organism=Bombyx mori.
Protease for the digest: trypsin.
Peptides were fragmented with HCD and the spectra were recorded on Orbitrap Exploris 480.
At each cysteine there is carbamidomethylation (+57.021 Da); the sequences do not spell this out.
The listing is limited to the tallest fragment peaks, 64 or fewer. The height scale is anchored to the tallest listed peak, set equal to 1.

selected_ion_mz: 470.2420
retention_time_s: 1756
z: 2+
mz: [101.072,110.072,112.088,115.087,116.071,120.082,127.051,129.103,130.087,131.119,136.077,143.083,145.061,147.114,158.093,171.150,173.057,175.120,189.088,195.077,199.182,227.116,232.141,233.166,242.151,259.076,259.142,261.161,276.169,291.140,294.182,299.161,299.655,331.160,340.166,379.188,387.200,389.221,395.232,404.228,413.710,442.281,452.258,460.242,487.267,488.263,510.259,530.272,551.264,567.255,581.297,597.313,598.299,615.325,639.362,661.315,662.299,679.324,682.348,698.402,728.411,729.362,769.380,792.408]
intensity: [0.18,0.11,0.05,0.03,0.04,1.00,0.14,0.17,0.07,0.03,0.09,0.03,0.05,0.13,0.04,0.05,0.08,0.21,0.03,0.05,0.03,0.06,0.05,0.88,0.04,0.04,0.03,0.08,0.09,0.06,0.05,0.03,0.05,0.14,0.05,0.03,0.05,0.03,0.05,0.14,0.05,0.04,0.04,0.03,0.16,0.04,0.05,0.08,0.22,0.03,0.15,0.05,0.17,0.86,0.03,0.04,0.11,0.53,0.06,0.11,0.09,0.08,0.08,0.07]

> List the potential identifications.
FIQM[+15.9949]QTR (prob. 99%)

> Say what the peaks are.
101.072	immonium Q
112.088	immonium R-NH3
120.082	immonium F
158.093	y1-NH3
175.120	y1
233.166	a2
242.151	int. IQ
259.142	y2-NH3
261.161	b2
276.169	y2
331.160	y5-H2O 2+
340.166	y5 2+
387.200	y3-NH3
389.221	b3
404.228	y3
487.267	y4-CH4SO
551.264	y4
615.325	y5-CH4SO
661.315	y5-H2O
662.299	y5-NH3
679.324	y5
728.411	y6-CH4SO
792.408	y6